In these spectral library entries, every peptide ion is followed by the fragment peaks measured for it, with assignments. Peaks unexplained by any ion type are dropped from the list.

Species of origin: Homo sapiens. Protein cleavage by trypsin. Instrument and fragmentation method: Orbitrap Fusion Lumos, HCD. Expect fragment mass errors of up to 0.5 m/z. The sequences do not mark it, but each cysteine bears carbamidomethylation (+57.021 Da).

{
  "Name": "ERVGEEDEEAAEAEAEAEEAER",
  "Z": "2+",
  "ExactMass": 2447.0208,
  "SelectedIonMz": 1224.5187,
  "masses": [1633.7,1215.8,1160.3,1104.6,1074.3,1073.5,904.4,815.4,704.4,700.4,504.4,375.2,175.1],
  "heights": [58,1000,305,77,51,96,147,212,81,152,69,64,124],
  "assignment": ["y_15","p-H2O++","y_21++","y_10","b_9 isotope","b_9","y_8","b_7","y_6","b_6","y_4","y_3","y_1"]
}
Chance of being right: 99%

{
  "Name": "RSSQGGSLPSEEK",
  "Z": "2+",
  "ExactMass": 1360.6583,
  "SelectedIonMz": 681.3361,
  "masses": [1216.6,1215.6,1187.7,1087.5,1086.5,1058.5,957.6,939.5,774.4,773.4,672.6,660.3,642.5,590.3,589.3,573.3,571.3,516.2,492.4,405.2,387.3,314.3,276.2,258.1,147.2,129.1],
  "heights": [279,340,106,315,521,132,161,78,295,1000,679,151,70,166,672,81,137,86,101,86,121,89,319,238,356,258],
  "assignment": ["b_12 isotope","b_12","y_12-H2O or a_12","b_11 isotope","b_11","a_11","b_10","b_10-H2O","b_8 isotope","b_8","p-H2O++","b_7","b_7-H2O","y_5 isotope","y_5","b_6","y_5-H2O","b_5","y_4","y_3","b_8++ or y_3-H2O","b_3-NH3","y_2","y_2-H2O","y_1","a_1 or y_1-H2O"]
}
Chance of being right: 99%